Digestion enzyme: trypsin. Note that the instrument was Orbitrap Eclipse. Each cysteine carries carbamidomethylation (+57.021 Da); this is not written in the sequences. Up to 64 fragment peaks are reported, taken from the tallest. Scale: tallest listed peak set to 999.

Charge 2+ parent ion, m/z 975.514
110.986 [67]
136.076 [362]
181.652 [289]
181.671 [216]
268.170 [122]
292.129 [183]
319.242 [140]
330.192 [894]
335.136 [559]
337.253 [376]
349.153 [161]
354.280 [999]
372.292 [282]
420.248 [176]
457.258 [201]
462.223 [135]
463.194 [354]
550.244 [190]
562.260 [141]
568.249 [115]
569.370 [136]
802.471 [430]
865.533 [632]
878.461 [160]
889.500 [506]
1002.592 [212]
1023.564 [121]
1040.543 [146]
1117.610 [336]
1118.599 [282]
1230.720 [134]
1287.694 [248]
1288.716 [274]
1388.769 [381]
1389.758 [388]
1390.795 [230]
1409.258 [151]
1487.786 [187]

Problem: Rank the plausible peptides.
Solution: NGYQVTGLDISPTALTTAK (confidence 99%)

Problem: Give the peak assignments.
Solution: Y immonium 136.076; b3 335.136; internal GYQ 349.153; y4 420.248; b4 463.194; b5 562.260; y8 802.471; y9 889.500; y10 1002.592; y11 1117.610; y14 1388.769

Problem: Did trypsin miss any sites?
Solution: It has none.

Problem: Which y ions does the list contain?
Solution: y4, y8, y9, y10, y11 and y14.

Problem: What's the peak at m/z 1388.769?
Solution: What appears at m/z 1388.769 is y14, namely the last 14 residues (TGLDISPTALTTAK), charge 1+.

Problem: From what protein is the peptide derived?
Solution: Transferase (Rv1377c, P71805), residues 66 to 84.